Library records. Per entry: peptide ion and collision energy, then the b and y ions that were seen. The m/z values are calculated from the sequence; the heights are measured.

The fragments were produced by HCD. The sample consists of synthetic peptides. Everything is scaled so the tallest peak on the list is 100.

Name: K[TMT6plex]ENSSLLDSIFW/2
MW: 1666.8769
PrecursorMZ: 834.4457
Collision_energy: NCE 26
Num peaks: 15
205.097 15 y1
352.166 70 y2
444.753 11 b6(2+)
501.295 17 b7(2+)
558.809 19 b8(2+)
602.325 36 b9(2+)
658.867 12 b10(2+)
732.401 27 b11(2+)
775.415 10 b5
888.499 33 b6
1001.583 25 b7
1116.610 20 b8
1203.642 29 b9
1316.726 100 b10
1463.794 11 b11

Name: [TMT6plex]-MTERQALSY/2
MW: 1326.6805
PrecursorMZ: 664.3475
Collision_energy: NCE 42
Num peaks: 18
182.081 51 y1
269.113 51 y2
361.211 53 b1
374.205 81 b4(2+)
382.197 3 y3
438.234 29 b5(2+)
462.258 56 b2
473.753 32 b6(2+)
530.295 14 b7(2+)
573.811 19 b8(2+)
581.293 3 y5
591.301 100 b3
737.394 35 y6
747.402 59 b4
866.437 8 y7
875.461 15 b5
946.498 12 b6
967.484 23 y8

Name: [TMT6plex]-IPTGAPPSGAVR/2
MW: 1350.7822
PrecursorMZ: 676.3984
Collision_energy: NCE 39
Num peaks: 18
175.119 16 y1
274.187 1 y2
342.195 4 y7(2+)
343.254 73 b1
402.246 2 y4
440.307 1 b2
505.275 1 y11(2+)
541.355 2 b3
586.331 3 y6
598.376 5 b4
669.413 16 b5
683.383 22 y7
754.421 3 y8
811.442 8 y9
912.490 7 y10
1007.572 1 b9
1009.543 100 y11
1078.609 2 b10

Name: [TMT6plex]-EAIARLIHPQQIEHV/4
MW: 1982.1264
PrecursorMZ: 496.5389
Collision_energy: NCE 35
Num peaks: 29
118.086 4 y1
255.145 16 y2
359.213 3 b1
377.198 1 y6(2+)
378.571 1 b8(3+)
384.188 5 y3
385.740 10 b5(2+)
410.922 1 b9(3+)
425.725 27 y7(2+)
430.250 4 b2
442.282 9 b6(2+)
453.608 10 b10(3+)
496.295 36 b11(3+)
498.824 24 b7(2+)
533.989 6 b12(3+)
543.334 3 b3
567.353 100 b8(2+)
577.003 6 b13(3+)
614.371 2 b4
615.880 2 b9(2+)
622.690 1 b14(3+)
625.330 6 y5
679.909 9 b10(2+)
743.938 9 b11(2+)
753.389 3 y6
800.480 1 b12(2+)
850.442 3 y7
865.002 5 b13(2+)
996.640 3 b7

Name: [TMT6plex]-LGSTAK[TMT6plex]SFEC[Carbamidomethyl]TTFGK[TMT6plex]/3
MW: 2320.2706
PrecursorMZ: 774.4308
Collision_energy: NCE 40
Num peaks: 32
343.254 87 b1
376.276 74 y1
400.276 32 b2
433.297 100 y2
487.308 28 b3
508.829 27 b6(2+)
552.345 27 b7(2+)
580.366 71 y3
588.355 42 b4
625.879 14 b8(2+)
659.393 30 b5
681.413 52 y4
690.400 46 b9(2+)
770.416 28 b10(2+)
782.461 38 y5
820.940 18 b11(2+)
831.950 8 y10(2+)
867.468 6 y11(2+)
871.463 21 b12(2+)
917.992 7 y12(2+)
942.492 47 y6
961.508 4 y13(2+)
973.508 5 b14(2+)
990.019 26 y14(2+)
1016.650 8 b6
1071.534 26 y7
1103.682 7 b7
1218.603 19 y8
1250.751 5 b8
1305.635 31 y9
1379.793 7 b9
1539.824 5 b10

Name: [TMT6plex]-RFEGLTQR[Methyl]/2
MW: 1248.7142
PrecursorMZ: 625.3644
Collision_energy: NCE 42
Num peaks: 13
189.135 100 y1
317.193 5 y2
386.271 13 b1
418.241 5 y3
467.271 5 b6(2+)
588.346 25 y5
662.382 8 b3
717.389 7 y6
719.404 5 b4
832.488 6 b5
864.457 19 y7
933.536 8 b6
1061.594 10 b7

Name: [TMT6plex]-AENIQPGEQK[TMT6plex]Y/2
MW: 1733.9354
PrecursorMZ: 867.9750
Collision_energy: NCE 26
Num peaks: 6
544.293 17 b3
657.377 33 b4
777.438 33 b10(2+)
785.435 83 b5
950.514 100 y6
1078.573 17 y7

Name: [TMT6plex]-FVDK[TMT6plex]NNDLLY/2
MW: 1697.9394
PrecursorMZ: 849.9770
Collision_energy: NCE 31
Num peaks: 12
295.165 1 y2
377.239 7 b1
476.307 4 b2
531.821 3 b5(2+)
588.843 5 b6(2+)
591.334 14 b3
646.356 100 b7(2+)
702.898 39 b8(2+)
759.440 28 b9(2+)
1108.620 4 y7
1223.647 2 y8
1322.715 1 y9

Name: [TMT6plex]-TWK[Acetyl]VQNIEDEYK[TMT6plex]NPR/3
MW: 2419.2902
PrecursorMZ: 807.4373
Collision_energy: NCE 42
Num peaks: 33
175.119 25 y1
272.172 53 y2
331.218 69 b1
344.205 17 b3(2+)
372.240 3 y4(2+)
386.215 16 y3
393.739 3 b4(2+)
453.772 15 y5(2+)
514.790 2 b6(2+)
517.297 37 b2
518.293 36 y6(2+)
575.806 8 y7(2+)
640.328 3 y8(2+)
687.403 100 b3
696.870 2 y9(2+)
743.473 7 y4
753.891 2 y10(2+)
786.471 39 b4
817.920 2 y11(2+)
867.455 4 y12(2+)
906.536 10 y5
914.530 15 b5
1028.573 13 b6
1035.578 16 y6
1141.657 1 b7
1150.605 10 y7
1270.699 2 b8
1279.648 10 y8
1385.726 2 b9
1392.732 5 y9
1506.775 4 y10
1634.834 2 y11
1733.902 2 y12